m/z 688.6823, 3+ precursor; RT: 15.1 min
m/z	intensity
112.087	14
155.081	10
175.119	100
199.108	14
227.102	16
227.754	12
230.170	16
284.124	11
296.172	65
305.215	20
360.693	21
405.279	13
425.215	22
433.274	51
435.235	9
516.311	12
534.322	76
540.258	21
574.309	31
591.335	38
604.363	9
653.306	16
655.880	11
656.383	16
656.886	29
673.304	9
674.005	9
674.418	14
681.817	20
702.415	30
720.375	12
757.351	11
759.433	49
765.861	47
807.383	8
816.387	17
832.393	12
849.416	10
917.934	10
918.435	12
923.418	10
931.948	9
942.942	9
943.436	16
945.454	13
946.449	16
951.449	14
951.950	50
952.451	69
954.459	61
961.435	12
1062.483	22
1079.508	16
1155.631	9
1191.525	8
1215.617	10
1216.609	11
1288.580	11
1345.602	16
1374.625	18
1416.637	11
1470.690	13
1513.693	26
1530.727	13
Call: (+304.21)-QTPAGPETEEEPYRR
How sure: secure, 99%
Formula: C82[13C]7H139N23[15N]2O31 | Error: +0.3 ppm | Share of listed intensity explained: 68% | Bonds covered: 9 of 14 | Taxon: Homo sapiens | Precursor neutral mass: 2063.025 Da
Peak annotations:
  175.119 y1 +R
  591.335 y4 +PYR
  296.172 y4(2+)
  720.375 y5 +E
  360.693 y5(2+)
  849.416 y6 +E
  425.215 y6(2+)
  1079.508 y8 +TE
  540.258 y8(2+)
  653.306 y10(2+) +PE
  681.817 y11(2+) +G
  1530.727 y13 +PA
  765.861 y13(2+)
  816.387 y14(2+) +T
  433.274 b1 +(+304.21)-Q
  534.322 b2 +T
  702.415 b4 +PA
  759.433 b5 +G
  1215.617 b9
  945.454 b14(2+)
  574.309 y4-17
  832.393 y6-17
  961.435 y7-17
  1062.483 y8-17
  1191.525 y9-17
  1288.580 y10-17
  1345.602 y11-17
  673.304 y11-17(2+)
  1416.637 y12-17
  1513.693 y13-17
  757.351 y13-17(2+)
  807.383 y14-18(2+)
  516.311 b2-18
  405.279 a1
  674.418 a4
  155.081 int GP
  199.108 int TP
  227.102 int PE
  284.124 int GPE
  112.087 imm(R-17)
  305.215 intact tag

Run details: The origin of the sample is Homo sapiens. Sample conditions: material: cells. Protein digestion was performed with trypsin. How were the ions fragmented? By HCD.